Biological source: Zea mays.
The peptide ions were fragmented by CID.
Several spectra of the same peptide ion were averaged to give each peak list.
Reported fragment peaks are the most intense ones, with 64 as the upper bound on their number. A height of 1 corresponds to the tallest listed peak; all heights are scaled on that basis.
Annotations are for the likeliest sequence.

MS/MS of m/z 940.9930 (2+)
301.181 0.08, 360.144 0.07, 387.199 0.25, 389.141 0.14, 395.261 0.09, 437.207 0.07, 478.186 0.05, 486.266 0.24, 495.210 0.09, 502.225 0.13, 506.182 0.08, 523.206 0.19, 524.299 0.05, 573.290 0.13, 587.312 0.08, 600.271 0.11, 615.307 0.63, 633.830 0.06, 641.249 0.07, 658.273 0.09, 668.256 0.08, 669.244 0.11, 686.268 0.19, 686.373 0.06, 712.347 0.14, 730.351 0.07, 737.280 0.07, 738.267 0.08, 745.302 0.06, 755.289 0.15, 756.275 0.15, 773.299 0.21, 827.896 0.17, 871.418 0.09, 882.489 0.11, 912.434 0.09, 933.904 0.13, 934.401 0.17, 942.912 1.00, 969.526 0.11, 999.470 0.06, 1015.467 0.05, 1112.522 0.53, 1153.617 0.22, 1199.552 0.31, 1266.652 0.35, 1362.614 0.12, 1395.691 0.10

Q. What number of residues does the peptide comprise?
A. Its length is 19 residues.

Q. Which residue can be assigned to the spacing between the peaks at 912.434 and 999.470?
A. Observed 87.036, residue mass 87.032, matched to serine (S).

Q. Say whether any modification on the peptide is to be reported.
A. Yes. Modification entry: carbamidomethylation on C3.

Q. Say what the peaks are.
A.
301.181,y3
573.290,y7
686.373,y8
882.489,y10
969.526,y11
1266.652,y14
633.830,y14^2
827.896,y17^2
387.199,b3
486.266,b4
615.307,b5
912.434,b8
999.470,b9
1395.691,b13
587.312,a5
389.141,int(C[Carbamidomethyl]VE)
502.225,int(IC[Carbamidomethyl]VE)

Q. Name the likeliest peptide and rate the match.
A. IIC[Carbamidomethyl]VEPAESPVISGGAPGK (confidence 99%)

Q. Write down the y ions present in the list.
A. y3, y7, y8, y10, y11, y14 and y17.